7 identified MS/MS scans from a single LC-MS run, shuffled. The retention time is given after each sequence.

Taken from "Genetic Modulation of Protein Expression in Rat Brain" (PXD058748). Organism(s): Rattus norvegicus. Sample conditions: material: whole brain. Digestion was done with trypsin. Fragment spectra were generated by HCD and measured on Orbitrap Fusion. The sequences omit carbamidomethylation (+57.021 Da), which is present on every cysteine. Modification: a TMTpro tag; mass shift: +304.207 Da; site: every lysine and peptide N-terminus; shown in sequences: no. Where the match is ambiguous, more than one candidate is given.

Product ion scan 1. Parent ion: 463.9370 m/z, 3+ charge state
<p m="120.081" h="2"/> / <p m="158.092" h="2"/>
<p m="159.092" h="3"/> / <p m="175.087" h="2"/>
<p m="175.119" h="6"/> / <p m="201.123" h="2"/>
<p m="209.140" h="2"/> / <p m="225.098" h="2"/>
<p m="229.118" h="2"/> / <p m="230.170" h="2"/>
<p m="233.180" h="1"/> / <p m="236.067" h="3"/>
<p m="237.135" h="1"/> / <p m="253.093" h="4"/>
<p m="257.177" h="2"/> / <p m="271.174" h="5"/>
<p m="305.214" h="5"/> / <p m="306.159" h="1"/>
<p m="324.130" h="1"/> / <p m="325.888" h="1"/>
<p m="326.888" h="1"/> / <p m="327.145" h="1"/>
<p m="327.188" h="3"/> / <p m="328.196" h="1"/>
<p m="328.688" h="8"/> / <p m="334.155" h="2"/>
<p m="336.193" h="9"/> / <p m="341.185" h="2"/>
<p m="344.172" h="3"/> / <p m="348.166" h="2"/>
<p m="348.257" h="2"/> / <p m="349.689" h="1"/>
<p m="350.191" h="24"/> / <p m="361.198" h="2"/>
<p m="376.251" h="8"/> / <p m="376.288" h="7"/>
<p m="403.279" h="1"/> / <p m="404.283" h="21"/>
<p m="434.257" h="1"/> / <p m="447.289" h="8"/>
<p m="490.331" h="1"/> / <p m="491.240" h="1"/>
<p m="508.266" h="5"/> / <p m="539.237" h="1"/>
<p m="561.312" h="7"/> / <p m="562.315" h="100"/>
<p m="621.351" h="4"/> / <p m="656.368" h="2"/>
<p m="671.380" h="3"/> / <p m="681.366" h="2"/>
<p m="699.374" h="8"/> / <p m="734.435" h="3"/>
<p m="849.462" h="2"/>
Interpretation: VHDLIFWR
Match probability: 99%
Explained peaks:
m/z 175.119: y1
m/z 361.198: y2
m/z 508.266: y3
m/z 621.351: y4
m/z 734.435: y5
m/z 849.462: y6
m/z 404.283: b1
m/z 271.174: b2 2+
m/z 656.368: b3
m/z 328.688: b3 2+
m/z 158.092: y1-NH3
m/z 344.172: y2-NH3
m/z 491.240: y3-NH3
m/z 376.288: a1
m/z 120.081: immonium F
m/z 159.092: immonium W
m/z 305.214: cleaved tag
RT (min): 62.2

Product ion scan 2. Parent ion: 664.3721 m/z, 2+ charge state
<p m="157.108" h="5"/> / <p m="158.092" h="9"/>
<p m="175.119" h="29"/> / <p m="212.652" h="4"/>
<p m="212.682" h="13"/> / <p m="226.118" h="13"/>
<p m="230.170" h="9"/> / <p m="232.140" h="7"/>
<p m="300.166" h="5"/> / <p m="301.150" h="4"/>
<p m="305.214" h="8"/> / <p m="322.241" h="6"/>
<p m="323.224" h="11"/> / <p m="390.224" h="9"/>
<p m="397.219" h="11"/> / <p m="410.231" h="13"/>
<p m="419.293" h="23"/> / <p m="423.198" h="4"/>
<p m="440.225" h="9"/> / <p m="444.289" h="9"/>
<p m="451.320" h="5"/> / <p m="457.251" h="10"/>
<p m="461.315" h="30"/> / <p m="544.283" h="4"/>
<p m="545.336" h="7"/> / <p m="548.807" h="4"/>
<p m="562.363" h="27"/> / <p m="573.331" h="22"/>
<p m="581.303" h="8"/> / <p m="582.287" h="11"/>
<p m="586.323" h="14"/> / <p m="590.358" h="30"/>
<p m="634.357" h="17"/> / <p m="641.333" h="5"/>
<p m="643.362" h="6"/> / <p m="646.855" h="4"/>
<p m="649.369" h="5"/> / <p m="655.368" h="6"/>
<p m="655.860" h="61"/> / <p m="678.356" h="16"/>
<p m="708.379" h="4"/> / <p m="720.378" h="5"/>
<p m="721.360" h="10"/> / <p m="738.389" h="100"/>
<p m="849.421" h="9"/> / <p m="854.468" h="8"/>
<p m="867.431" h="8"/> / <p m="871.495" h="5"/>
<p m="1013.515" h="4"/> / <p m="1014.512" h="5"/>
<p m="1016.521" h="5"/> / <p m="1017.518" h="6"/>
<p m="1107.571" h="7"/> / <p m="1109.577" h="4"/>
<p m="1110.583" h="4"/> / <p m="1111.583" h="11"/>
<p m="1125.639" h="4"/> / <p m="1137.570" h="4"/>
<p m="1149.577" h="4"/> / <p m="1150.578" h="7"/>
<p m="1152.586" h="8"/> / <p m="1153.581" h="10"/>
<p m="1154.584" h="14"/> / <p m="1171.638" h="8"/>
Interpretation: REPPSPQGR
Match probability: 99%
Explained peaks:
m/z 175.119: y1
m/z 232.140: y2
m/z 457.251: y4
m/z 544.283: y5
m/z 641.333: y6
m/z 738.389: y7
m/z 867.431: y8
m/z 461.315: b1
m/z 590.358: b2
m/z 871.495: b5
m/z 548.807: b7 2+
m/z 157.108: y1-H2O
m/z 158.092: y1-NH3
m/z 440.225: y4-NH3
m/z 720.378: y7-H2O
m/z 721.360: y7-NH3
m/z 849.421: y8-H2O
m/z 573.331: b2-NH3
m/z 854.468: b5-NH3
m/z 562.363: a2
m/z 655.368: parent-H2O 2+
m/z 655.860: parent-NH3 2+
m/z 226.118: int. PQ
m/z 305.214: cleaved tag
RT (min): 10.0

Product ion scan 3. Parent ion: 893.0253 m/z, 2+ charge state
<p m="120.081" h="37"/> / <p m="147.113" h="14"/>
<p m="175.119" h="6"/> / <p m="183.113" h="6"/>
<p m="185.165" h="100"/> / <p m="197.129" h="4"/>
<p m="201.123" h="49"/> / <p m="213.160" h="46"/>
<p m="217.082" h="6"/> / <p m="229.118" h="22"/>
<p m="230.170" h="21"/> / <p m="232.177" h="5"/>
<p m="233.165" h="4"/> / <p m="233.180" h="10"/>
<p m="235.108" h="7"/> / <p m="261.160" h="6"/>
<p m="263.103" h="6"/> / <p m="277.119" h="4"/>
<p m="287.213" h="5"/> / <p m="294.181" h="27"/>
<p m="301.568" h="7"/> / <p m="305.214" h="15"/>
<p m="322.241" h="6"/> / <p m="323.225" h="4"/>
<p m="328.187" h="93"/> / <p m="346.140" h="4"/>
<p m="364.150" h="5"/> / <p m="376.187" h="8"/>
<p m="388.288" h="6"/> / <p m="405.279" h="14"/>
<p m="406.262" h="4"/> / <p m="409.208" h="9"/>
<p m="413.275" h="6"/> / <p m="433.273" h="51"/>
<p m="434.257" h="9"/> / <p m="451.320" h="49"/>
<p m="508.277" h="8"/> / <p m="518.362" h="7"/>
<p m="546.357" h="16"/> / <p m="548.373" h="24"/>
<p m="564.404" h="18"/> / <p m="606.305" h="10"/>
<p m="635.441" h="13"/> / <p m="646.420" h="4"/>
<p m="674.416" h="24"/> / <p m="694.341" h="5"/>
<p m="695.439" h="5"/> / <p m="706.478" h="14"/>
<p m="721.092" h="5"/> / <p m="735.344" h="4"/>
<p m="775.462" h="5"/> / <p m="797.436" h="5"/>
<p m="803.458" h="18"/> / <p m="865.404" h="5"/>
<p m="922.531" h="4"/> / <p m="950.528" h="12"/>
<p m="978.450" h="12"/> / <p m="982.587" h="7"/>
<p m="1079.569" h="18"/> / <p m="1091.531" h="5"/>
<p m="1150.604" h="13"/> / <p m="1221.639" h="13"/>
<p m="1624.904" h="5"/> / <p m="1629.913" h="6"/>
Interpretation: QLQEFEAAIK
Match probability: 99%
Explained peaks:
m/z 451.320: y1
m/z 564.404: y2
m/z 635.441: y3
m/z 706.478: y4
m/z 982.587: y6
m/z 433.273: b1
m/z 546.357: b2
m/z 674.416: b3
m/z 803.458: b4
m/z 950.528: b5
m/z 1079.569: b6
m/z 1150.604: b7
m/z 1221.639: b8
m/z 405.279: a1
m/z 518.362: a2
m/z 646.420: a3
m/z 775.462: a4
m/z 922.531: a5
m/z 120.081: immonium F
m/z 305.214: cleaved tag
Likely co-fragmented peptide: EGDEWGIFPK [z=2] - y2 548.373, b3 606.305, y3 695.439, b4 735.344, b6 978.450, b7 1091.531
RT (min): 67.0

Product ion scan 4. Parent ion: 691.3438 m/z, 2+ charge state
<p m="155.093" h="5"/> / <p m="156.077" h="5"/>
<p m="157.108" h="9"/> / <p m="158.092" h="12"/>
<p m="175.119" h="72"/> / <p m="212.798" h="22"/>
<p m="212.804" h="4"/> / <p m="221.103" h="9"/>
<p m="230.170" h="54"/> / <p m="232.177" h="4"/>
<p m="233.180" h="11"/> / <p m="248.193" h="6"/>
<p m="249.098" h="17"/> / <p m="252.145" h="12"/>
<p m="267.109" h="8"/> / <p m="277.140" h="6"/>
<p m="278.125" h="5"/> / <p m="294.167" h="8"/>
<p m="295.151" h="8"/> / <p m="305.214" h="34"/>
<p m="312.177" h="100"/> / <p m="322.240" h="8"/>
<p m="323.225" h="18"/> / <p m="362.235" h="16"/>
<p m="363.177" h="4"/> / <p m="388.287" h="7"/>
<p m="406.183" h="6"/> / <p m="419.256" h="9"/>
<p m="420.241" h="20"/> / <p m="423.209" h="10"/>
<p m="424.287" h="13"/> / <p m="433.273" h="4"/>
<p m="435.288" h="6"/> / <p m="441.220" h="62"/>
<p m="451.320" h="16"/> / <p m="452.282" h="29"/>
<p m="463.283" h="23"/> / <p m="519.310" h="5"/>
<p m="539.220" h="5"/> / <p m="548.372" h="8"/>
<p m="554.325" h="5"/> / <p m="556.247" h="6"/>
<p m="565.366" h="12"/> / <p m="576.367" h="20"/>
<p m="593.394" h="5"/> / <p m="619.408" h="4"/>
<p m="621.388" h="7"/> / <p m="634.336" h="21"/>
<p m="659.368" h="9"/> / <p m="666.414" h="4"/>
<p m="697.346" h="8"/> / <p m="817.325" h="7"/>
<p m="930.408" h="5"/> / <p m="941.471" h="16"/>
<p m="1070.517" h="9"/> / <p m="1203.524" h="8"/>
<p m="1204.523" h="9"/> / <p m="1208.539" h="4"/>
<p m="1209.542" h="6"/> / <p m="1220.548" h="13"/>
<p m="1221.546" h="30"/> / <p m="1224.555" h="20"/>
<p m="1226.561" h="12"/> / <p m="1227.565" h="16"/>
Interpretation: FLTCDEHR
Match probability: 99%
Explained peaks:
m/z 175.119: y1
m/z 312.177: y2
m/z 441.220: y3
m/z 556.247: y4
m/z 817.325: y6
m/z 930.408: y7
m/z 452.282: b1
m/z 565.366: b2
m/z 666.414: b3
m/z 941.471: b5
m/z 1070.517: b6
m/z 157.108: y1-H2O
m/z 158.092: y1-NH3
m/z 294.167: y2-H2O
m/z 295.151: y2-NH3
m/z 423.209: y3-H2O
m/z 539.220: y4-NH3
m/z 424.287: a1
m/z 305.214: cleaved tag
RT (min): 20.1

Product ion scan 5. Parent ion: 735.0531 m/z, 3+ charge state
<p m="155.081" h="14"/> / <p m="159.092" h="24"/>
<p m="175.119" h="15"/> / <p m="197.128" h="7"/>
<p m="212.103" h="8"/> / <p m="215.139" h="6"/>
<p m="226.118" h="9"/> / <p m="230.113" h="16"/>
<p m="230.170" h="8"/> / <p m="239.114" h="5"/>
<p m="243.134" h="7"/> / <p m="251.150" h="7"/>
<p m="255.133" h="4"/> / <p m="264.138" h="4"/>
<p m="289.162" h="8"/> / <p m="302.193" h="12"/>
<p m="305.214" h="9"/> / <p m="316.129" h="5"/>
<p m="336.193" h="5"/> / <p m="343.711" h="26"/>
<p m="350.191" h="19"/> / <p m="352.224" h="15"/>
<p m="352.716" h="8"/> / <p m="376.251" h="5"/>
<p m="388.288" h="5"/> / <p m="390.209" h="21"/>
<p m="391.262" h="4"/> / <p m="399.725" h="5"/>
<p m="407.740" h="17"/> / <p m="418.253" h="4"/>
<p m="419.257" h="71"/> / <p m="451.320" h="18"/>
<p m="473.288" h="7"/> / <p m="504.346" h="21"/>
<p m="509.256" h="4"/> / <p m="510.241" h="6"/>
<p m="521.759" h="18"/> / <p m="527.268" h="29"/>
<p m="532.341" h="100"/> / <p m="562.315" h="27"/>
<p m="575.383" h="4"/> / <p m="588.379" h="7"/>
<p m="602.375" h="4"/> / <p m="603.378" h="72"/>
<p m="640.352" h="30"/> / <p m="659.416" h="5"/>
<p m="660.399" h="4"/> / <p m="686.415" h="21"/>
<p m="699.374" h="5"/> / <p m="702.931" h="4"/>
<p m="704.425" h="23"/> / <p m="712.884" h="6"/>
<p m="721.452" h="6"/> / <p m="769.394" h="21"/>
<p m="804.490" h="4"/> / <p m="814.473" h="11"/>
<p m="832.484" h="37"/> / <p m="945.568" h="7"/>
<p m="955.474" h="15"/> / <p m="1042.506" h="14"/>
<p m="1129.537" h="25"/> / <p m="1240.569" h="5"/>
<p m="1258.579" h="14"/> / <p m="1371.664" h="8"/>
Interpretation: NIATQLESSWELHTNR
Match probability: 99%
Explained peaks:
m/z 175.119: y1
m/z 289.162: y2
m/z 390.209: y3
m/z 527.268: y4
m/z 264.138: y4 2+
m/z 640.352: y5
m/z 769.394: y6
m/z 955.474: y7
m/z 1042.506: y8
m/z 521.759: y8 2+
m/z 1129.537: y9
m/z 1258.579: y10
m/z 1371.664: y11
m/z 419.257: b1
m/z 532.341: b2
m/z 603.378: b3
m/z 704.425: b4
m/z 832.484: b5
m/z 945.568: b6
m/z 509.256: y4-H2O
m/z 510.241: y4-NH3
m/z 255.133: y4-H2O 2+
m/z 1240.569: y10-H2O
m/z 686.415: b4-H2O
m/z 814.473: b5-H2O
m/z 391.262: a1
m/z 504.346: a2
m/z 575.383: a3
m/z 804.490: a5
m/z 212.103: int. TQ-H2O
m/z 215.139: int. LE-CO
m/z 230.113: int. TQ
m/z 239.114: int. HT
m/z 243.134: int. LE
m/z 251.150: int. LH
m/z 316.129: int. WE
m/z 159.092: immonium W
m/z 305.214: cleaved tag
RT (min): 62.0

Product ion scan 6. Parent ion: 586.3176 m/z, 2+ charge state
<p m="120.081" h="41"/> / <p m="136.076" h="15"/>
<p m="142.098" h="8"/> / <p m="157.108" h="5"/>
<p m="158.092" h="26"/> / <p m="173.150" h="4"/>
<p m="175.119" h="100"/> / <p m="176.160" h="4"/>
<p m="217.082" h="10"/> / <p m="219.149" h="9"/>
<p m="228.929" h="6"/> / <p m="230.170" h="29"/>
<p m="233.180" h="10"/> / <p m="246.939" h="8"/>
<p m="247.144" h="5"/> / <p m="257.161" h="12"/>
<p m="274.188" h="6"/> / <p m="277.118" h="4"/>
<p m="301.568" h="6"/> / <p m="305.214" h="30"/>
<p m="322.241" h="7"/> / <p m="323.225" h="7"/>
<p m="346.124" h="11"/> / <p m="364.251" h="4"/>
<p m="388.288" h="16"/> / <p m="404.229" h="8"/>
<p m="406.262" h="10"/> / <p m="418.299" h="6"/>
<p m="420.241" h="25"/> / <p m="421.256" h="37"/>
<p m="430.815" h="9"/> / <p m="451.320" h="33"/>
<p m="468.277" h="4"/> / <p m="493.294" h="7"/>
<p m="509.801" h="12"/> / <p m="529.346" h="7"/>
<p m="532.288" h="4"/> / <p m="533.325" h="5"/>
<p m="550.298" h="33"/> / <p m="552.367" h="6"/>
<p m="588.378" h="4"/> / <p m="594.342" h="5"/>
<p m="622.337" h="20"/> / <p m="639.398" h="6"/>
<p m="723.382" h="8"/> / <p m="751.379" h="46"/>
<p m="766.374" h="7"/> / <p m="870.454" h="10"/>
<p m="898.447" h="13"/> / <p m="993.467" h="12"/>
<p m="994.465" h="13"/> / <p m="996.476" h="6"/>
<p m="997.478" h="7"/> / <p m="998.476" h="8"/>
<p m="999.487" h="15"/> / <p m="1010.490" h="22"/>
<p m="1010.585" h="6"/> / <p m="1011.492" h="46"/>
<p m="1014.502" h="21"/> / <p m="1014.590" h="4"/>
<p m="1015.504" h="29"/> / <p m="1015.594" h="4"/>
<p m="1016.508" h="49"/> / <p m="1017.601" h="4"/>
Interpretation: TSEEFVR
Match probability: 99%
Explained peaks:
m/z 175.119: y1
m/z 274.188: y2
m/z 421.256: y3
m/z 550.298: y4
m/z 766.374: y6
m/z 406.262: b1
m/z 493.294: b2
m/z 622.337: b3
m/z 751.379: b4
m/z 898.447: b5
m/z 157.108: y1-H2O
m/z 158.092: y1-NH3
m/z 257.161: y2-NH3
m/z 404.229: y3-NH3
m/z 532.288: y4-H2O
m/z 594.342: a3
m/z 723.382: a4
m/z 870.454: a5
m/z 346.124: int. SEE
m/z 120.081: immonium F
m/z 305.214: cleaved tag
RT (min): 18.5

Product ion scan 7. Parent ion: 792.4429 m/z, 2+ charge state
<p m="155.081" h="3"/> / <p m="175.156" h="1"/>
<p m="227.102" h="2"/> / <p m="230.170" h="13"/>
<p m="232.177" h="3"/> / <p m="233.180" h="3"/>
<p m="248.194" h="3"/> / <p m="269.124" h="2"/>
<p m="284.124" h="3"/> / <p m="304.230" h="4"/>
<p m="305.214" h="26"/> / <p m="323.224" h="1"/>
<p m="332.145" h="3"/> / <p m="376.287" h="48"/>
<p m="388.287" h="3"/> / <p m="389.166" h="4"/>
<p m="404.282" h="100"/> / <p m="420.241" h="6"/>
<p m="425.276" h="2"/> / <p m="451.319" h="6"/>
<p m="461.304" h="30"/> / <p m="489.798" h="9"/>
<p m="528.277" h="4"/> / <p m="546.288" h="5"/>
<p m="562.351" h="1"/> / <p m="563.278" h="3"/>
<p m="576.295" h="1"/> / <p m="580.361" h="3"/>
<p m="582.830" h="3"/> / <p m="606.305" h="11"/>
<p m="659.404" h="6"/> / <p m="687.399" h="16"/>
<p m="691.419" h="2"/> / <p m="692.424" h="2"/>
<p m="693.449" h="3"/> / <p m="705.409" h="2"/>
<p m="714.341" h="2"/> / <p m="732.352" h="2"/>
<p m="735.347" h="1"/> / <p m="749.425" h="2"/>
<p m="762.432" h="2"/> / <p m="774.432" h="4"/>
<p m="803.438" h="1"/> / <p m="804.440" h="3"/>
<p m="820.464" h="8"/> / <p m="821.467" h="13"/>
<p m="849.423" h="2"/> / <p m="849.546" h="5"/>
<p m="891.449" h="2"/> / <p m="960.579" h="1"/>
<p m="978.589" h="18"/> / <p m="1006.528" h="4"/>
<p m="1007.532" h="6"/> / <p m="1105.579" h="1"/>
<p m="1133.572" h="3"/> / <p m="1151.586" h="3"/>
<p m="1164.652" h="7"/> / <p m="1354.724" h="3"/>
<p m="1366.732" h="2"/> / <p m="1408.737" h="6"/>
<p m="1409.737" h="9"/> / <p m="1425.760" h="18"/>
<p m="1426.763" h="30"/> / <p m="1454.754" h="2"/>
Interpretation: DADERIEK
Match probability: 90%
Explained peaks:
m/z 451.319: y1
m/z 580.361: y2
m/z 693.449: y3
m/z 849.546: y4
m/z 425.276: y4 2+
m/z 978.589: y5
m/z 489.798: y5 2+
m/z 1164.652: y7
m/z 582.830: y7 2+
m/z 420.241: b1
m/z 606.305: b3
m/z 735.347: b4
m/z 891.449: b5
m/z 1133.572: b7
m/z 562.351: y2-H2O
m/z 960.579: y5-H2O
m/z 1105.579: a7
m/z 305.214: cleaved tag
RT (min): 15.0